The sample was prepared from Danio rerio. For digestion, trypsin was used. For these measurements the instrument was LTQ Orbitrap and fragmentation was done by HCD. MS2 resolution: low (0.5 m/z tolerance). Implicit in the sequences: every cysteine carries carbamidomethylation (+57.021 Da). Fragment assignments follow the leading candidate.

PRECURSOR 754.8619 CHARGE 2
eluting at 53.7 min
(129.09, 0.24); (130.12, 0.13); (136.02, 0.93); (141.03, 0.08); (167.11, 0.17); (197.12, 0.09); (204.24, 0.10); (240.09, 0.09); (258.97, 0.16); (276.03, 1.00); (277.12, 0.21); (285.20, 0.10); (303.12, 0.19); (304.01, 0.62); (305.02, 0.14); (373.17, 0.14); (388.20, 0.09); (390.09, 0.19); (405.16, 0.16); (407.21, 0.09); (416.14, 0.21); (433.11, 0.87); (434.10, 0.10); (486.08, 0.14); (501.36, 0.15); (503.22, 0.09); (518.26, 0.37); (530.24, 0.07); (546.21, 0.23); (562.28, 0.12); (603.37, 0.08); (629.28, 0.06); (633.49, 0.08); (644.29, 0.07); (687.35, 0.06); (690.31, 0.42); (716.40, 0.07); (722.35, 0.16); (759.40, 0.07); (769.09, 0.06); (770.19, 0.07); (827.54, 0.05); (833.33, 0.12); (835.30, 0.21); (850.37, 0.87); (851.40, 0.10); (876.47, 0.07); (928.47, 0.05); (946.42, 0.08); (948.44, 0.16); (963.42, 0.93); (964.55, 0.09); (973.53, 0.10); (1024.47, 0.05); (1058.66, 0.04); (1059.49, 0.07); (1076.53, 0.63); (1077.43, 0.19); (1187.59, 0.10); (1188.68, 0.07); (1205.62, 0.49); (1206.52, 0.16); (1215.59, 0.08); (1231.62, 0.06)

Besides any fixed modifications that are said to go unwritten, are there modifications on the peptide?
Yes. Reportable: an acetaldehyde adduct on the N-terminus.

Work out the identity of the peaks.
303.12 y2 +RK, 518.26 y4 +NT, 633.49 y5 +D, 690.31 y6 +G, 850.37 y7 +C, 963.42 y8 +L, 1076.53 y9 +L, 1205.62 y10 +E, 603.37 y10++, 141.03 b1 +[Delta:H(2)C(2)]-N, 304.01 b2 +Y, 433.11 b3 +E, 546.21 b4 +L, 876.47 b7 +LCG, 129.09 y1-H2O, 285.20 y2-H2O, 833.33 y7-NH3, 946.42 y8-NH3, 1059.49 y9-NH3, 1187.59 y10-H2O, 416.14 b3-NH3, 276.03 a2, 405.16 a3, 136.02 immonium Y, 434.10 b3 isotope, 851.40 y7 isotope, 964.55 y8 isotope, 1077.43 y9 isotope, 1188.68 y10-H2O isotope

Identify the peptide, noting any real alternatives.
- [Delta:H(2)C(2)]-NYELLCGDNTRK | 90%

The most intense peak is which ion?
The ion a2 gives the peak at m/z 276.03; it corresponds to the first 2 residues (NY), charge 1+, minus CO.

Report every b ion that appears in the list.
b1, b2, b3, b4 and b7.